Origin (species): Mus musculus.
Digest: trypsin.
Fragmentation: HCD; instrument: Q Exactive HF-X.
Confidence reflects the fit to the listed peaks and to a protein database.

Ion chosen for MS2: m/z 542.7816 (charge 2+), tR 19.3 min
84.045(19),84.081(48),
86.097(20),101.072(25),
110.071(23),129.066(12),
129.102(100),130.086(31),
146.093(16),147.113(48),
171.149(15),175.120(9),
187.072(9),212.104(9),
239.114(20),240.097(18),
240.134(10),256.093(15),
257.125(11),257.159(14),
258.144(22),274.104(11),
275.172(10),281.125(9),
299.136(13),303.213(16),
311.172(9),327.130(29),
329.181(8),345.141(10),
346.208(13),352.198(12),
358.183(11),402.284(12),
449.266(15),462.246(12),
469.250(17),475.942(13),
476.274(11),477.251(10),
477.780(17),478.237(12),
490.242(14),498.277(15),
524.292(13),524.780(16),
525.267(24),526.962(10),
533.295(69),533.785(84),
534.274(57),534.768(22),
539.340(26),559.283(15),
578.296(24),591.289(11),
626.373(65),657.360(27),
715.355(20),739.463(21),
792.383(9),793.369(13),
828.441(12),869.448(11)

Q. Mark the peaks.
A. {"84.045": "immonium Q-NH3", "84.081": "immonium K-NH3", "86.097": "immonium L/I", "101.072": "a1", "110.071": "immonium H", "129.102": "y1-H2O", "130.086": "y1-NH3", "147.113": "y1", "239.114": "b2-H2O", "240.097": "b2-NH3", "257.125": "b2", "257.159": "y2-H2O", "258.144": "y2-NH3", "275.172": "y2", "329.181": "y3-NH3", "346.208": "y3", "352.198": "b3-H2O", "358.183": "y6++", "477.251": "y4", "490.242": "b4-NH3", "533.785": "p-H2O++", "534.274": "p-NH3++", "578.296": "y5", "591.289": "b5-NH3", "715.355": "y6", "792.383": "b7-H2O", "793.369": "b7-NH3", "828.441": "y7"}

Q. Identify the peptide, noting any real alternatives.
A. QQLHTMAQK (confident)
Likely interfering peptide: EGSALSHVRK [z=2] - b2 187.072, b3 274.104, y2 303.213, b4 345.141, y3 402.284, y4 539.340, y5 626.373, y6 739.463